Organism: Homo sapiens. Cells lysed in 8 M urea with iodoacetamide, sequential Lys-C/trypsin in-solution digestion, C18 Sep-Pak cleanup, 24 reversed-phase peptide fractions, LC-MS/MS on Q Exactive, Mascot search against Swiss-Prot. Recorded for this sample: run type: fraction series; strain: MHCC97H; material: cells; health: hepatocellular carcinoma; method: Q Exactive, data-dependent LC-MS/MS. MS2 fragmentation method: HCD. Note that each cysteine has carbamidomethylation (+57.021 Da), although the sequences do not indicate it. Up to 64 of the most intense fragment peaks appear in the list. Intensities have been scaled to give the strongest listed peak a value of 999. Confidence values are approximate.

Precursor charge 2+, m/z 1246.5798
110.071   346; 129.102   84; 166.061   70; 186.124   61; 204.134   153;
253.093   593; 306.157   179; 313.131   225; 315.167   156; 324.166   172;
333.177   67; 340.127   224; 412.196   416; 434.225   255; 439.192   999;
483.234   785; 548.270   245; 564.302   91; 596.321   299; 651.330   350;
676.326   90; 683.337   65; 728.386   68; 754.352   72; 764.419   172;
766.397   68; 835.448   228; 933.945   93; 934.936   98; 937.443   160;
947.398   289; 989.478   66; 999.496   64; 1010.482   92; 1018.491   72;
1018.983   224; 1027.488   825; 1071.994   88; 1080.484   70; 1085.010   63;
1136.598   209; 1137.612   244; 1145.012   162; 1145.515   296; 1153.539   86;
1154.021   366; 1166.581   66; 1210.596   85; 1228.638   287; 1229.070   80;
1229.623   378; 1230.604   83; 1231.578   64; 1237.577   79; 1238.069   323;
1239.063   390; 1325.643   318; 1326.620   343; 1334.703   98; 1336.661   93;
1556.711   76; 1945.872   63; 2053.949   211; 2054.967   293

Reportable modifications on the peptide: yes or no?
No, there is none to report.

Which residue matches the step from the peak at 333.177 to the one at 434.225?
Observed difference: 101.048. Matching residue: threonine (T). Residue mass: 101.048.

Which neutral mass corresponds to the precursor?
The value is 2491.145 Da, the product of (m/z − 1.00728) and 2.

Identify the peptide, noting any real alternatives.
- VSHDPFAQQRPYENFQNTEGK	near certain, 99%

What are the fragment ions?
204.13 -> y2 +GK | 333.18 -> y3 +E | 434.23 -> y4 +T | 548.27 -> y5 +N | 676.33 -> y6 +Q | 937.44 -> y8 +NF | 1326.62 -> y11 +PYE | 2053.95 -> y17 | 1027.49 -> y17++ | 1085.01 -> y18++ +D | 1153.54 -> y19++ +H | 324.17 -> b3 +VSH | 439.19 -> b4 +D | 754.35 -> b7 +PFA | 1010.48 -> b9 +QQ | 1166.58 -> b10 +R | 1080.48 -> b18++ | 1145.01 -> b19++ +E | 129.10 -> y1-H2O | 186.12 -> y2-H2O | 315.17 -> y3-H2O | 1018.49 -> y17-H2O++ | 1018.98 -> y17-NH3++ | 306.16 -> b3-H2O | 1071.99 -> b18-NH3++ | 1237.58 -> precursor-H2O++ | 1238.07 -> precursor-NH3++ | 253.09 -> int. HD | 340.13 -> int. SHD | 728.39 -> int. PFAQQR | 110.07 -> imm. H | 1145.52 -> b19++ isotope | 2054.97 -> y17 isotope

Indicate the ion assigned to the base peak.
m/z 439.192 is b4: the first 4 residues (VSHD), charge 1+.